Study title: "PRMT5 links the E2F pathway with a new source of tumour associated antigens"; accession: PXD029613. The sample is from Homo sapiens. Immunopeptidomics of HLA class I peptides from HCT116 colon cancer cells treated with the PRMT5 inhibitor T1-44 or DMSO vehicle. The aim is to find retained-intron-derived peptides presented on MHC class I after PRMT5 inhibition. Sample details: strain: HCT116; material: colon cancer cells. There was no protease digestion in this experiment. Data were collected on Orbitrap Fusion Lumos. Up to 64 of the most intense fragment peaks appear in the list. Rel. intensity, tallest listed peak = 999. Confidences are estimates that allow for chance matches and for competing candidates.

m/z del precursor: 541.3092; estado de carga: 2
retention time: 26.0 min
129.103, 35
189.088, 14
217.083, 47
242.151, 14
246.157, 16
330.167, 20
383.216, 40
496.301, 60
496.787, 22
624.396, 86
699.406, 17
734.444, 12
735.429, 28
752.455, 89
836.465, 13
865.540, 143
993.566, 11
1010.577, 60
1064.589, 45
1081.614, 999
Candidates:
  SELQKIHRA, very high
Calculated mass: 1080.6040 Da | Precursor mass error: -0.1 ppm | Share of listed intensity explained: 90% | Backbone bonds with an ion: 7 of 8 | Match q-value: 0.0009 | Observed mass: 1080.604 Da | Stretches of unproven order: S1-E2
Matched peaks:
129.103, 35 n/a
189.088, 14 a_2
217.083, 47 b_2
242.151, 14 n/a
246.157, 16 y_2
330.167, 20 b_3
383.216, 40 y_3
496.301, 60 y_4
496.787, 22 b_8(2+)
624.396, 86 y_5
699.406, 17 b_6
734.444, 12 n/a
735.429, 28 y_6-NH3
752.455, 89 y_6
836.465, 13 b_7
865.540, 143 y_7
993.566, 11 n/a
1010.577, 60 n/a
1064.589, 45 n/a
1081.614, 999 prec